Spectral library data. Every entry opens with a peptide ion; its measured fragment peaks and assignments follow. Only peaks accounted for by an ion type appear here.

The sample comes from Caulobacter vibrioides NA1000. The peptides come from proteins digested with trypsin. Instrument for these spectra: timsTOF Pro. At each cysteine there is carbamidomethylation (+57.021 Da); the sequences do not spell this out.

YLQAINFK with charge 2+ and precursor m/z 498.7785
249.157 24 a2
294.177 17 y2
299.171 8 int AIN
375.205 7 int INF
391.202 10 y3-NH3
408.225 21 y3
521.301 27 y4
592.344 49 y5
685.370 5 b6-H2O
703.381 38 b6
720.405 100 y6
Chance of being right: 0.99

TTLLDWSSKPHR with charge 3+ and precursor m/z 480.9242
274.120 9 int WS
312.178 6 y2
392.202 9 y3-NH3
409.230 84 y3
506.750 40 y8++
537.323 16 y4
624.356 55 y5
693.381 14 y6-H2O
711.392 79 y6
897.467 68 y7
994.490 7 y8-H2O
1012.488 37 y8
1014.520 8 b9-H2O
1125.579 100 y9
1238.668 77 y10
1339.714 20 y11
Chance of being right: 0.99

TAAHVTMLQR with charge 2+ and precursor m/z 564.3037
233.094 5 int TM
308.170 2 int AHV
353.191 5 a4
381.188 23 b4
416.258 3 y3
442.742 9 y7++
480.255 6 b5
547.302 11 y4
555.297 2 precursor-H2O++
555.798 7 precursor-NH3++
581.306 3 b6
648.350 47 y5
694.329 3 b7-H2O
747.424 33 y6
884.480 23 y7
955.517 20 y8
1127.598 100 precursor
Chance of being right: 0.99